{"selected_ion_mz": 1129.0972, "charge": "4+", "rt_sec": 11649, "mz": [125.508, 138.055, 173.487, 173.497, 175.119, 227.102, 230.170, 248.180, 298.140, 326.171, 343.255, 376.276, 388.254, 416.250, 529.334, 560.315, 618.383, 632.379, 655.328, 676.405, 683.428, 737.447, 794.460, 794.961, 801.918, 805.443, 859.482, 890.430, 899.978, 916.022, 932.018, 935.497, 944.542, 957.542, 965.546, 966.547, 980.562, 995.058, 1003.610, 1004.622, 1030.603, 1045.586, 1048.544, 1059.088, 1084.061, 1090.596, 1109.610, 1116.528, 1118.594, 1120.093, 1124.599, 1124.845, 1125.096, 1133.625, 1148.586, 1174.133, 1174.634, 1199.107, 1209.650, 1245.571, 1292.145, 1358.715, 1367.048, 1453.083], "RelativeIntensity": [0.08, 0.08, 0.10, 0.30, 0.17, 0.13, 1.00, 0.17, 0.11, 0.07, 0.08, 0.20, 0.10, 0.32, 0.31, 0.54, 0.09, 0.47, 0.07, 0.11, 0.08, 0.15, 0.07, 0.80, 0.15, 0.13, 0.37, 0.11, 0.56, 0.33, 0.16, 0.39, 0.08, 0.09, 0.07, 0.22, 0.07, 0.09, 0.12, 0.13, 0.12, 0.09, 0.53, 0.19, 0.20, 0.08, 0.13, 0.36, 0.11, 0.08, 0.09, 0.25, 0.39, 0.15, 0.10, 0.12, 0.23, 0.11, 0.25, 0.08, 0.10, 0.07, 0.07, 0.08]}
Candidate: [+229.1629]-WLFETK[+229.1629]PLDELTGQTEAPEAPVK[+229.1629]EPEASGDVQGTR (99%)
Modifications: a TMT 6/10/11-plex tag on the N-terminus, a TMT 6/10/11-plex tag on K6 and a TMT 6/10/11-plex tag on K23 | Precursor error: -0.8 ppm | Matched intensity: 78% | Backbone bonds with an ion: 23 of 34 | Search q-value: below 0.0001
Peak labels:
y1	175.119
PE internal	227.102
whole tag	230.170
EAP internal	298.140
PLD internal	326.171
a1	388.254
b1	416.250
b2	529.334
y5	560.315
b6^2	632.379
b3	676.405
K[+229.1629]PLD internal	683.428
b8^2	737.447
b9^2	794.961
y13^2	801.918
b4	805.443
b10^2	859.482
y9	890.430
y15^2	899.978
b11^2	916.022
y16^2	935.497
b12-18^2	957.542
b12^2	966.547
b13^2	995.058
y18^2	1048.544
b14^2	1059.088
y19^2	1084.061
b15^2	1109.610
y11	1116.528
precursor-18^4	1124.599
precursor-17^4	1124.845
precursor-17^4+i	1125.096
y20^2	1148.586
b16^2	1174.133
b16^2+i	1174.634
y21^2	1199.107
b17^2	1209.650
y12	1245.571

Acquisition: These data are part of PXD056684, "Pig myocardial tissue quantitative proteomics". Taxon: Sus scrofa domesticus. Sample conditions: strain: Large White; material: myocardial tissue. Proteolytic enzyme: trypsin. Mass spectrometer Orbitrap Fusion, fragmentation HCD.